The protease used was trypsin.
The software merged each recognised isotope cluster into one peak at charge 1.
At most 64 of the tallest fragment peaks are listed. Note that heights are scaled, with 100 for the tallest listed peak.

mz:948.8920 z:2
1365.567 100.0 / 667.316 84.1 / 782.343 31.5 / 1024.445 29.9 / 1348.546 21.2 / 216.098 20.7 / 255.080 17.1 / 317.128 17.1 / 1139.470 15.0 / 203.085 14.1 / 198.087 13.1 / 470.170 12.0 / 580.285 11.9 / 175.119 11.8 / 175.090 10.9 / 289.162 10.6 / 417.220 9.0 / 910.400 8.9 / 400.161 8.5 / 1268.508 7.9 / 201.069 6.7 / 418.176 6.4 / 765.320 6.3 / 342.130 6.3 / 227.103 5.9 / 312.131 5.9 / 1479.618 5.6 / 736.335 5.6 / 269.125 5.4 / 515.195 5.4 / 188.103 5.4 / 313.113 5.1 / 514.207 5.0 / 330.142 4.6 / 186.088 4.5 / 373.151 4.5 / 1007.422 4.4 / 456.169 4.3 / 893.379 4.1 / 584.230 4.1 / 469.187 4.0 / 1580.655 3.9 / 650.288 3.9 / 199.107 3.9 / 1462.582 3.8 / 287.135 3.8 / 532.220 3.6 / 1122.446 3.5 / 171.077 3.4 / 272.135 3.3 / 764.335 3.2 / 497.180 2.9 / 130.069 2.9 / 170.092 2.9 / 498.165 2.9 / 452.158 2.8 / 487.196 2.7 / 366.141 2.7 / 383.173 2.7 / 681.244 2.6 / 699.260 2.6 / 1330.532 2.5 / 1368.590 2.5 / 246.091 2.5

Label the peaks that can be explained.
| m/z | ion |
|---|---|
| 175.119 | y1 |
| 289.162 | y2 |
| 417.220 | y3 |
| 580.285 | y4 |
| 667.316 | y5 |
| 782.343 | y6 |
| 910.400 | y7 |
| 1024.445 | y8 |
| 1139.470 | y9 |
| 1268.508 | y10 |
| 1365.567 | y11 |
| 1479.618 | y12 |
| 1580.655 | y13 |
| 203.085 | b2 |
| 317.128 | b3 |
| 418.176 | b4 |
| 532.220 | b5 |
| 272.135 | y2-17 |
| 650.288 | y5-17 |
| 764.335 | y6-18 |
| 765.320 | y6-17 |
| 893.379 | y7-17 |
| 1007.422 | y8-17 |
| 1122.446 | y9-17 |
| 1348.546 | y11-17 |
| 400.161 | b4-18 |
| 514.207 | b5-18 |
| 515.195 | b5-17 |
| 175.090 | a2 |
| 186.088 | AN internal |
| 188.103 | NT-28 internal |
| 198.087 | NT-18 internal |
| 199.107 | PE-28 internal |
| 216.098 | NT internal |
| 227.103 | PE internal |
| 269.125 | ANT-18 internal |
| 287.135 | ANT internal |
| 312.131 | NTN-18 internal |
| 330.142 | NTN internal |
| 342.130 | PED internal |
| 456.169 | NPED internal |
| 584.230 | PEDNQ internal |
| 699.260 | PEDNQN[Deamidated] internal |

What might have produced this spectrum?
* MANTNPEDNQN[Deamidated]SYQNR | 99%

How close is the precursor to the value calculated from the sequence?
The theoretical m/z is 948.8925, which gives an error of -0.5 ppm.

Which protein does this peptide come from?
RNA helicase (LOC118273842, A0A9R0ENI8, Spodoptera frugiperda), residues 649 to 664.